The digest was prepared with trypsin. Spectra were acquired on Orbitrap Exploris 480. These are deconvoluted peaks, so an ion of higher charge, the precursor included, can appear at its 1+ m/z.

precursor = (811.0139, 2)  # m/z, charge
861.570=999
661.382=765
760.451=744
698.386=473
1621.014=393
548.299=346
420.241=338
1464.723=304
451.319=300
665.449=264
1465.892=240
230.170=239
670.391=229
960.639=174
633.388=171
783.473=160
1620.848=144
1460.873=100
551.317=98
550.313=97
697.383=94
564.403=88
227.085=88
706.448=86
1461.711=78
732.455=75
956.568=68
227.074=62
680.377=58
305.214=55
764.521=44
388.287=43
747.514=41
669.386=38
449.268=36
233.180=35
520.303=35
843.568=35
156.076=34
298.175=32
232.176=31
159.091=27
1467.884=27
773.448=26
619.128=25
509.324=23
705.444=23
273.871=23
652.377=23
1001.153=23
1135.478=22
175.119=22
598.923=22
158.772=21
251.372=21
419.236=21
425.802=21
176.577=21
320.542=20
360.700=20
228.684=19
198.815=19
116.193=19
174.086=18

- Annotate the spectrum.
  * 451.32 = y1+ +K[TMTpro]
* 564.40 = y2+ +I
* 665.45 = y3+ +T
* 764.52 = y4+ +V
* 861.57 = y5+ +P
* 960.64 = y6+ +V
* 420.24 = b1+ +[TMTpro]-D
* 548.30 = b2+ +Q
* 661.38 = b3+ +I
* 760.45 = b4+ +V
* 956.57 = b6+ +PV
* 843.57 = y5-H2O+
* 520.30 = a2+
* 633.39 = a3+
* 732.46 = a4+
* 1621.01 = parent+
* 298.18 = int. PVT
* 305.21 = whole tag

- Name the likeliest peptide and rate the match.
  * [TMTpro]-DQIVPVTIK[TMTpro] (near certain, 99%)

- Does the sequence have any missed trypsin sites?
  No.